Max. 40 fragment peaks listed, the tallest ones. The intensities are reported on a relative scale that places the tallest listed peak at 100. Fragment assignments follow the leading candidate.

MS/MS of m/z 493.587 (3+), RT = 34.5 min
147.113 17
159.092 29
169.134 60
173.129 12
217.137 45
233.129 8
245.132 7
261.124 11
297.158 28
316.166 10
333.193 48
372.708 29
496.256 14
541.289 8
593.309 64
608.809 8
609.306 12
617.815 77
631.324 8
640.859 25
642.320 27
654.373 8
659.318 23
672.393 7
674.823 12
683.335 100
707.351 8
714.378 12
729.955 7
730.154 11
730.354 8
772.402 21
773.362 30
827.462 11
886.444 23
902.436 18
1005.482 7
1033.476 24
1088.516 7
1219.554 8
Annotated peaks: 147.113: y1, 333.193: y2, 496.256: y3, 593.309: y4, 297.158: y4^2+, 707.351: y5, 617.815: y9^2+, 683.335: y10^2+, 245.132: b2, 659.318: b5, 772.402: b6, 886.444: b7, 316.166: y2-NH3, 608.809: y9-H2O^2+, 609.306: y9-NH3^2+, 674.823: y10-NH3^2+, 217.137: a2, 631.324: a5, 233.129: internal PY-CO, 261.124: internal PY, 159.092: W immonium
Rank 1: LMERELNPYWK
Match confidence: 99%
Next best: none found
Mods: none; Monoisotopic mass: 1477.7388 Da; Explained intensity: 64%; Backbone bonds with an ion: 8 of 10; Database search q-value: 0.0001; From protein: CWF19-like protein 2 (CWF19L2, Q2TBE0); Neutral mass: 1477.739 Da

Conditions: The study's record names Homo sapiens and Mus musculus. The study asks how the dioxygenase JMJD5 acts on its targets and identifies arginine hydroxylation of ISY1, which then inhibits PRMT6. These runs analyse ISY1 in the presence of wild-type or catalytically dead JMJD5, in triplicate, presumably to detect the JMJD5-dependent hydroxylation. PAC digest on HILIC beads (KingFisher) with trypsin; nanoLC on 25 cm Aurora C18 column, 70 min gradient; Orbitrap Fusion Lumos, DIA mode (45 windows). Recorded for this sample: genotype: JMJD5 wild type. Cleaved with trypsin. Instrument: Orbitrap Fusion Lumos (fragmentation by HCD).